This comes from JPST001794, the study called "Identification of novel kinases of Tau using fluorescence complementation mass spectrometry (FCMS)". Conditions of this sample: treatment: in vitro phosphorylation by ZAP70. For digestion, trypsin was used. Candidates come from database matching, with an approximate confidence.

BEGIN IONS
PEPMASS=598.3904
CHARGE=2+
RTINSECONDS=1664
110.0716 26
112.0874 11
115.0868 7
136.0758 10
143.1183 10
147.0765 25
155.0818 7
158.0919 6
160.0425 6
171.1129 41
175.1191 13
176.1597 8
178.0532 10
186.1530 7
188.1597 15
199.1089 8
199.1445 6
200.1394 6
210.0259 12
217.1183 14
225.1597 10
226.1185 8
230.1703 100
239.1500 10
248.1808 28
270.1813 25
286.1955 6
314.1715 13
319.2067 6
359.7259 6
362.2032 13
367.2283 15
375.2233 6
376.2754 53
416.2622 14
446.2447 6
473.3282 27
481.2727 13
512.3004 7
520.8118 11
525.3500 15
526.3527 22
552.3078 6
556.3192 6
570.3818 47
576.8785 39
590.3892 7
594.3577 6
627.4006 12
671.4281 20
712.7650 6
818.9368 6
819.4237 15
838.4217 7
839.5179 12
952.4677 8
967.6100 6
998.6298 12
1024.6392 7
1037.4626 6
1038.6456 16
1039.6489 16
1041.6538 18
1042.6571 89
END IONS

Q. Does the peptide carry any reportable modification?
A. Yes. Modification entry: a TMT 6/10/11-plex tag on K9.

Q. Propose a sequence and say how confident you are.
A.
1. VAVVRTPPK[TMT6plex]: 0.99

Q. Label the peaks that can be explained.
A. 112.09 [imm R-NH3]; 143.12 [a2+]; 171.11 [b2+]; 230.17 [intact tag]; 270.18 [b3+]; 376.28 [y1+]; 473.33 [y2+]; 525.35 [b5+]; 570.38 [y3+]; 671.43 [y4+]

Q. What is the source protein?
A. Microtubule-associated protein tau (MAPT, P10636), residues 543 to 551.

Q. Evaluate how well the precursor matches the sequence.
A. The calculated m/z comes out at 598.3898, for an error of +0.9 ppm.

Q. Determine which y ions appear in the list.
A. y1, y2, y3 and y4.